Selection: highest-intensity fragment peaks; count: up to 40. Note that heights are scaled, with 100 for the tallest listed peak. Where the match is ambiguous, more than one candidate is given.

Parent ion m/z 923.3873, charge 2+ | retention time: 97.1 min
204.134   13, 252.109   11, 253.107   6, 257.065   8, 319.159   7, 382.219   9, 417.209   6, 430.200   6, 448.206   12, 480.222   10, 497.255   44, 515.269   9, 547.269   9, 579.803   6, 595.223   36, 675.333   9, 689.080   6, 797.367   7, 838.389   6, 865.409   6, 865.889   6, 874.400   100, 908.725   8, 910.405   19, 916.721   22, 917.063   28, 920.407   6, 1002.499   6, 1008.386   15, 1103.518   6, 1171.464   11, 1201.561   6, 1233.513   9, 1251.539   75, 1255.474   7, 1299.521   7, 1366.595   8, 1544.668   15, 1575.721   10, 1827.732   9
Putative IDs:
#1 RGS(ph)VDPSNDYQVEDGK | 99%
Modifications: phosphorylation on S3; Chemical formula: C72H113N22O33P; Theoretical neutral mass: 1844.7578 Da; Bonds covered: 8 of 15; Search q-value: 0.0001; Observed mass: 1844.760 Da; Residues whose order the peaks leave open: R1-V4, P6-D9, G15-K16
Fragment annotation:
prec-H3PO4++ 874.400
y11+ 1251.539
b5-H3PO4+ 497.255
b5+ 595.223
b9-H3PO4+ 910.405
b14-H3PO4+ 1544.668
b9+ 1008.386
y2+ 204.134
y4+ 448.206
b10+ 1171.464
b4-H3PO4+ 382.219
y5+ 547.269
y6+ 675.333
y12+ 1366.595
b11+ 1299.521
y3+ 319.159
y4-H2O+ 430.200
y7+ 838.389

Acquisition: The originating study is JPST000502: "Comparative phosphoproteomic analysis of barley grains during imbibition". Sample details: organism: Hordeum vulgare; strain: Golden Promise; material: embryo; extract: phosphopeptide enrichment (HAMMOC, titania). Digested with trypsin. Source instrument: TripleTOF 5600.